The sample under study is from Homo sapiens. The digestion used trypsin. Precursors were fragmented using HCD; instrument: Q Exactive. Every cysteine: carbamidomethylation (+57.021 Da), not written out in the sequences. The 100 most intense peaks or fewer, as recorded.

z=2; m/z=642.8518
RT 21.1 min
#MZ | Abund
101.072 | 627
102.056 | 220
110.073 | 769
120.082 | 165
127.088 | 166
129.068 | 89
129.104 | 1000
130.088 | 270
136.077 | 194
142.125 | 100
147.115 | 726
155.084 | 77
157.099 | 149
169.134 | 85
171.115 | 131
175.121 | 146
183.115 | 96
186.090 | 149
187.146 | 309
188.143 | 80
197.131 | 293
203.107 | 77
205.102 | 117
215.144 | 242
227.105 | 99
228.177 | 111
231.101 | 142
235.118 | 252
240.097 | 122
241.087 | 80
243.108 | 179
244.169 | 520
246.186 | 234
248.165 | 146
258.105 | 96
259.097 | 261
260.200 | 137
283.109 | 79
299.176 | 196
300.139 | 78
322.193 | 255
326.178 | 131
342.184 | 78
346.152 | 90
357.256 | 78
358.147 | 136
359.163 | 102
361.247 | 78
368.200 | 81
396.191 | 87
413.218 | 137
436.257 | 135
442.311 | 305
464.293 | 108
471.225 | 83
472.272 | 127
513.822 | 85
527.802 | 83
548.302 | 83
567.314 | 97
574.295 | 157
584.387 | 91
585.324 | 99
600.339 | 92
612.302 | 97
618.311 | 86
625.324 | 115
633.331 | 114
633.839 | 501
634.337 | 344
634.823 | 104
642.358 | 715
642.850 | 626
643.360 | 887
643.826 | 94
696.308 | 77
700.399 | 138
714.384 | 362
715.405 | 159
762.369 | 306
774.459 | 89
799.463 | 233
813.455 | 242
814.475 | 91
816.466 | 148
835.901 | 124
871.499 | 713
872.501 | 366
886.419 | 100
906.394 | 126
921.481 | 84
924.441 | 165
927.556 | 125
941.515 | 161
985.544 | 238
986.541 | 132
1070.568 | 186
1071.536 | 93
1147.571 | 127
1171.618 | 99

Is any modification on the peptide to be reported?
None to report.

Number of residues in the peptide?
11 residues in total.

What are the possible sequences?
LTEQVNQDLPK
Posterior probability: 99%

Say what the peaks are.
y1-H2O: 129.10
y1: 147.12
Imm-Q: 101.07
precursor 2+: 642.85
y2: 244.17
precursor-H2O 2+: 633.84
y6: 714.38
precursor-H2O 2+ iso1: 634.34
a2: 187.15
b2-H2O: 197.13
y1-NH3: 130.09
b2: 215.14
y7: 813.46
Imm-E: 102.06
y9: 1070.57
y8: 941.52
b3-H2O: 326.18
y4: 472.27
TEQ internal: 359.16
y10: 1171.62
y5: 600.34
EQVN internal: 471.23
QVN internal: 342.18
y3: 357.26

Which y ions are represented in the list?
y1, y2, y3, y4, y5, y6, y7, y8, y9 and y10.

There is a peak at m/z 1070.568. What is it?
mz=1070.568; ion=y9; description=the last 9 residues (EQVNQDLPK), charge 1+

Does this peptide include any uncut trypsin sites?
No, none.

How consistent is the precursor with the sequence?
The m/z should be 642.8433 in theory, so the error is +13.2 ppm.